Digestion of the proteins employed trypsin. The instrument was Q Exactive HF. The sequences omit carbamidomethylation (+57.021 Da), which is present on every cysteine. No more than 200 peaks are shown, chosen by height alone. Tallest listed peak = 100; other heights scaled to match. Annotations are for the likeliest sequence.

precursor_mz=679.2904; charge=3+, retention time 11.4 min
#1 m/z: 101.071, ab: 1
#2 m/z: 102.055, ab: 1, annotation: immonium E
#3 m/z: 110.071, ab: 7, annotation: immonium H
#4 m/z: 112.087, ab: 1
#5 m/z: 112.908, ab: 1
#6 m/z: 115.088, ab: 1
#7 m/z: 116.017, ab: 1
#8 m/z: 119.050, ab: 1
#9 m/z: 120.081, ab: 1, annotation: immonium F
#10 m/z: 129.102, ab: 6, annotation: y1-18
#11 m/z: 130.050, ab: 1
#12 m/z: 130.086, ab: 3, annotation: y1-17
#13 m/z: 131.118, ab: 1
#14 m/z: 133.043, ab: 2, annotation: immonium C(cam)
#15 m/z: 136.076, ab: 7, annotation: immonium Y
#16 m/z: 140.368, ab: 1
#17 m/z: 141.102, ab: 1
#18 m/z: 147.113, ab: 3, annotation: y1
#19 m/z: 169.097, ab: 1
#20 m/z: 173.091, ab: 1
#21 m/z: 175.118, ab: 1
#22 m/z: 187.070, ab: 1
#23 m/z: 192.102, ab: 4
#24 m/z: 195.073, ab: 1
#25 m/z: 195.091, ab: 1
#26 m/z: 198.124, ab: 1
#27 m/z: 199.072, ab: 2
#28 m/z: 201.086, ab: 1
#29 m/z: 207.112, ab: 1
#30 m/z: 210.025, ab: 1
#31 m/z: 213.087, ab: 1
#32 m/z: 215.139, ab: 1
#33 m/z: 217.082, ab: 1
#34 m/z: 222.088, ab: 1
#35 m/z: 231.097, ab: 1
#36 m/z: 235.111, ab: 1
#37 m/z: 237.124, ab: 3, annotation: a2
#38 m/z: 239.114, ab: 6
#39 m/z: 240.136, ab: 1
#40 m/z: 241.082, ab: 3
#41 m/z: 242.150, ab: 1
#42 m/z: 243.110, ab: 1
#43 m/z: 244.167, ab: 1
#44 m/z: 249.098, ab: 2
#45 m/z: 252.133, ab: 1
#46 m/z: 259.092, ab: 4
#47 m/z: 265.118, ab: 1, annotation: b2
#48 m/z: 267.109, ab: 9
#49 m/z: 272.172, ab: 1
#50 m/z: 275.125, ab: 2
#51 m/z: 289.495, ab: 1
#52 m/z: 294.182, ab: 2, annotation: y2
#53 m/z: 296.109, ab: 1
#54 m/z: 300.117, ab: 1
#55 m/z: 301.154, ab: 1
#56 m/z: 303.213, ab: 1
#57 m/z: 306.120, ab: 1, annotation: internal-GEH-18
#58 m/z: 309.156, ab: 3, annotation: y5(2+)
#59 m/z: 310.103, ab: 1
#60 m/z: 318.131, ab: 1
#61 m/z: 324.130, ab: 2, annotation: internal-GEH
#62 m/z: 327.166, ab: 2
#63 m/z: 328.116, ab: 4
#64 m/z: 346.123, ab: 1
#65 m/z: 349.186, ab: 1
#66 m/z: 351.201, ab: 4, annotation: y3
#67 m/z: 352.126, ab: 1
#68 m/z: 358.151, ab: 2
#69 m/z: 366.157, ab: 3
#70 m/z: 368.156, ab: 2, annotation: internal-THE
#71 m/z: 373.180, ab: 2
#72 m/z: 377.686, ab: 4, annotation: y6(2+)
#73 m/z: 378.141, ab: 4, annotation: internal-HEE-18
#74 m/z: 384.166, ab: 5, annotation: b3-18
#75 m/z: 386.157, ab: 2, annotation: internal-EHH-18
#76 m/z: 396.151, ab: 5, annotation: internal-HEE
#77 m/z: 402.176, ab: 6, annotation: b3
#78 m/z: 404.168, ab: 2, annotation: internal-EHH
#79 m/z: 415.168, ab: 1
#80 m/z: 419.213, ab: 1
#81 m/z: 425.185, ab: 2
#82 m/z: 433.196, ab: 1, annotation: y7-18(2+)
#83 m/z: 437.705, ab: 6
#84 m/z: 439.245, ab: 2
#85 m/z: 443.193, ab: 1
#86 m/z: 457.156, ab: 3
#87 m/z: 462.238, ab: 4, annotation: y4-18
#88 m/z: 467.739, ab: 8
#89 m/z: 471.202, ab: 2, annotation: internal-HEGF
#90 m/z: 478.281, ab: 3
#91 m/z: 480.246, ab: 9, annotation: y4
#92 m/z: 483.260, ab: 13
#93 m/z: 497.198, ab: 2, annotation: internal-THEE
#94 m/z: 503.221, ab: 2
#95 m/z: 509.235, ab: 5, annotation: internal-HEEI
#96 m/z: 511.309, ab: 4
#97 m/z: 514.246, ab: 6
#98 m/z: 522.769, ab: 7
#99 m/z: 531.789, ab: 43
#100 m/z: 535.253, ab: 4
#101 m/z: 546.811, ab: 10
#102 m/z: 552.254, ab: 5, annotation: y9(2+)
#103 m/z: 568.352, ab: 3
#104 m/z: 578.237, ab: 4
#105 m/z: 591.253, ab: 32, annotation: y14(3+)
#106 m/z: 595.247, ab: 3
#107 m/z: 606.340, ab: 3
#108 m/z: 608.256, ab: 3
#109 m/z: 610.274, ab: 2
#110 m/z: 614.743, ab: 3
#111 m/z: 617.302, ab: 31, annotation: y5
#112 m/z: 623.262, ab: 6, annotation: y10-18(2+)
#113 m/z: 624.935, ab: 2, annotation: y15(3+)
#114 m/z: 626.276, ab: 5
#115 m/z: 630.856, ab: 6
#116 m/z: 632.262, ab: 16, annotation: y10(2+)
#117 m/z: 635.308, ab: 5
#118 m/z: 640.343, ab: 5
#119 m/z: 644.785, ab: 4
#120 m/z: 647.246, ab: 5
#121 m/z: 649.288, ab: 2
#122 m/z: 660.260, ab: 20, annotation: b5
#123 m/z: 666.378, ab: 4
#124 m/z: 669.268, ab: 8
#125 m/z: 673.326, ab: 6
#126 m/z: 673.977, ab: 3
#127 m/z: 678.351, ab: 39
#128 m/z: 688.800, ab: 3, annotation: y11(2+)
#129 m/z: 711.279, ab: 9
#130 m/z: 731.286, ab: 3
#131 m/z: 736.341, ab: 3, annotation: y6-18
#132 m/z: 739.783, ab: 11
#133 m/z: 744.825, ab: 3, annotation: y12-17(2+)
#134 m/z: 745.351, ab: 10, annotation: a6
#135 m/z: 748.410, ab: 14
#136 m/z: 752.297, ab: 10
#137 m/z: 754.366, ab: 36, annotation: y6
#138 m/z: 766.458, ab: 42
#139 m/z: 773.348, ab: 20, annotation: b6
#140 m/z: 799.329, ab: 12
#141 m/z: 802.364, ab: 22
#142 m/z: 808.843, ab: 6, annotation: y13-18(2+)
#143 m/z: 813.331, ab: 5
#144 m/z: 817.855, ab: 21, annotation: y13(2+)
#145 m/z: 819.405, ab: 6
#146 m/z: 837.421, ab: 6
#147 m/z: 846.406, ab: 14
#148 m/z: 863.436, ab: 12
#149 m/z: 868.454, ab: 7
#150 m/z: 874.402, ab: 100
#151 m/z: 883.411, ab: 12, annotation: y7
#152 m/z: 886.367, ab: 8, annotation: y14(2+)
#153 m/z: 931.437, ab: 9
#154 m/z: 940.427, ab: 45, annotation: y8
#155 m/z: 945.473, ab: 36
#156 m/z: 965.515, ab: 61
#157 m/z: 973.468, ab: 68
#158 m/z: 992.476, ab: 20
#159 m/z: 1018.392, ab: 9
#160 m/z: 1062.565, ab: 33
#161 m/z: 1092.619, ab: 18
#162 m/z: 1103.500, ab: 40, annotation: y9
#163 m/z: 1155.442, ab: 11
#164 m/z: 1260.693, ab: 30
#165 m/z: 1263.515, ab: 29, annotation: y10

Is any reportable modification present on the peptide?
No reportable modification.

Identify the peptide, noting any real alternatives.
YTHEEICYGEHHEGFK
How sure: 0.99